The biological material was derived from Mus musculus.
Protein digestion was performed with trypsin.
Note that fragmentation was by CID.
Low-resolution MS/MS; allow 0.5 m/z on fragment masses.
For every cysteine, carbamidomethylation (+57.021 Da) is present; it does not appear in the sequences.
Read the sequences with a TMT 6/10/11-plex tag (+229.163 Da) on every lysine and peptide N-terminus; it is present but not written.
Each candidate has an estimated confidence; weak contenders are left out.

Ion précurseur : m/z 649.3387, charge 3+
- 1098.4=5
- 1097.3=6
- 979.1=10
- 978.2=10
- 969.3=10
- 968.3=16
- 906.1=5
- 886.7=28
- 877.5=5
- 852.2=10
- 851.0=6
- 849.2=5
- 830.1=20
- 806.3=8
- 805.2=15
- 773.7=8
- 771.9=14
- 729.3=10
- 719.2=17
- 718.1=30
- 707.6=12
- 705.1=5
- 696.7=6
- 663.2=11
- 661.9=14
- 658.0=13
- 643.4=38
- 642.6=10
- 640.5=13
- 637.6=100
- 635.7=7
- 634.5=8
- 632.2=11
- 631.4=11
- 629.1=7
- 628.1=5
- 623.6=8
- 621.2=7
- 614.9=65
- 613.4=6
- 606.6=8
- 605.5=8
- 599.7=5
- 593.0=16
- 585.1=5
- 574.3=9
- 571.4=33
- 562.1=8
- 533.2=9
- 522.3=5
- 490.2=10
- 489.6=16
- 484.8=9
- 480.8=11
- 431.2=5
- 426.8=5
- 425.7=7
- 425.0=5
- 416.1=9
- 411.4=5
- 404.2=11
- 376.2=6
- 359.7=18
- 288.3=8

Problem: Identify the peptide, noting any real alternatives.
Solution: GFQTWEYSPVYAIR
ID confidence: 99%

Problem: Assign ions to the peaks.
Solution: {"359.7": "y6²⁺", "416.1": "b2-H2O", "484.8": "y8²⁺", "562.1": "b3", "571.4": "b7²⁺", "614.9": "b8²⁺", "621.2": "y5", "643.4": "p-H2O³⁺", "663.2": "b4", "718.1": "y6", "719.2": "y6 iso1", "805.2": "y7", "806.3": "y7 iso1", "830.1": "b12²⁺ or y13²⁺", "849.2": "b5", "968.3": "y8", "969.3": "y8 iso1", "978.2": "b6", "1097.3": "y9", "1098.4": "y9 iso1"}